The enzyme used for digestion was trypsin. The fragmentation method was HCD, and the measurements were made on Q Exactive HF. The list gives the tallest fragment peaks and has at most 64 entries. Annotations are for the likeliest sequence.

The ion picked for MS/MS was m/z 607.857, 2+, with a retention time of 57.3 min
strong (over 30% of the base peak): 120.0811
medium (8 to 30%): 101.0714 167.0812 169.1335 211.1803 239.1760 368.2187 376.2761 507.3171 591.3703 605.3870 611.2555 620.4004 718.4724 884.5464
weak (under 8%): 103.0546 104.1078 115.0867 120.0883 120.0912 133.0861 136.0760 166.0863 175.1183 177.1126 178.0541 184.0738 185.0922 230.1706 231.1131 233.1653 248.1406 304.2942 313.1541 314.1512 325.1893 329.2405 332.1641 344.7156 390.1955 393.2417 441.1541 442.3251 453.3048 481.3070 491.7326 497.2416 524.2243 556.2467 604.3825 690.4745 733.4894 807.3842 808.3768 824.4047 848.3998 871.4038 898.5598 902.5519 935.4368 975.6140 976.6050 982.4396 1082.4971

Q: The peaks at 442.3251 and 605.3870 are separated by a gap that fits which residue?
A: Subtraction gives 163.0619, which matches the residue mass of tyrosine (Y) (163.0633).

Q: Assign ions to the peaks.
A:
166.0863: y_1 +F
313.1541: y_2 +F
497.2416: y_4 +PS
329.2405: b_1 +[TMT6plex]-V
442.3251: b_2 +L
605.3870: b_3 +Y
718.4724: b_4 +L
902.5519: b_6 +PS
884.5464: b_6-H2O
690.4745: a_4
167.0812: int(PS-H2O)
185.0922: int(PS)
314.1512: int(PSF-H2O)
332.1641: int(PSF)
120.0811: immonium F
136.0760: immonium Y
230.1706: whole tag

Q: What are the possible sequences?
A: [TMT6plex]-VLYLPSFF
Conf.: 0.98

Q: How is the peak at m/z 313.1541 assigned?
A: Peak at m/z 313.1541, assigned y_2: the last 2 residues (FF), charge 1+.

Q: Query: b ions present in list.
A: b1, b2, b3, b4 and b6.